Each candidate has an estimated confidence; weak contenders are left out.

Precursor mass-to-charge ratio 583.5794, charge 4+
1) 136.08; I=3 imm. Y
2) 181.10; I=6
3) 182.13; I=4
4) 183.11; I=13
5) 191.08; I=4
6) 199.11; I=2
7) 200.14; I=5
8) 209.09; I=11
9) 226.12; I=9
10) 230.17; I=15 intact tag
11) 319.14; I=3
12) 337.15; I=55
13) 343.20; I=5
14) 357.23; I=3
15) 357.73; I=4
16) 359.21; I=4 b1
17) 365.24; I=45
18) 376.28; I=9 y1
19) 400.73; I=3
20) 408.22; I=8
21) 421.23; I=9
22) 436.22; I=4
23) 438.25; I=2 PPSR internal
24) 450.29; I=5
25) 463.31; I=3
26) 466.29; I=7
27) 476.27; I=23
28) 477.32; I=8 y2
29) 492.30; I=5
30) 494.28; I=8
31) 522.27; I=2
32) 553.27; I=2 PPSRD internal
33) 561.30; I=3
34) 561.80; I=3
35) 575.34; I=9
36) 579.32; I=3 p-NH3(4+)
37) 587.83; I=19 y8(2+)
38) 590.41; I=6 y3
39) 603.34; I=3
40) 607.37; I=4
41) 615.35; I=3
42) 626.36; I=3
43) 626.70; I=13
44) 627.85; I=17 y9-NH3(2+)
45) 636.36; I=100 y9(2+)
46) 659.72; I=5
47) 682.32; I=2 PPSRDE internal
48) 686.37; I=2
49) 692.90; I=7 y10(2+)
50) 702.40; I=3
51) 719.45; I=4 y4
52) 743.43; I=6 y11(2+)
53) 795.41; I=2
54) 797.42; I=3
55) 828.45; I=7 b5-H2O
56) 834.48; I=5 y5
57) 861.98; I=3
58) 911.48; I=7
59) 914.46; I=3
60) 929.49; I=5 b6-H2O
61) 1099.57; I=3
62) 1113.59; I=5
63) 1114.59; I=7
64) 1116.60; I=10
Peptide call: (+229.16)-EPQVYTLPPSRDELTK(+229.16) [high]
Elemental formula: C99[13C]8H173N23[15N]2O32
Theoretical neutral mass: 2330.2888 Da
Precursor mass error: -0.1 ppm
Explained intensity: 40%
Bonds covered: 10 of 15
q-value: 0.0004
Neutral mass: 2330.288 Da
Stretches of unproven order: P2-Y5, P9-R11

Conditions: Organism: Homo sapiens. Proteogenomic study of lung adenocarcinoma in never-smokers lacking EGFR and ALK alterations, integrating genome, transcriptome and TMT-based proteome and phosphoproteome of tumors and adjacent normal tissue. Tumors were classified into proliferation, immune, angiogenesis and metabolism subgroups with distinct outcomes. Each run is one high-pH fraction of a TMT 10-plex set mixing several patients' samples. Recorded for this sample: material: lung tissue; clinical group: never-smoker lung adenocarcinoma without EGFR or ALK alteration; extract: tryptic peptides, high-pH reversed-phase fraction, global proteome; fraction: 16. Proteolysis was carried out with trypsin. Precursors were fragmented using HCD; instrument: Q Exactive.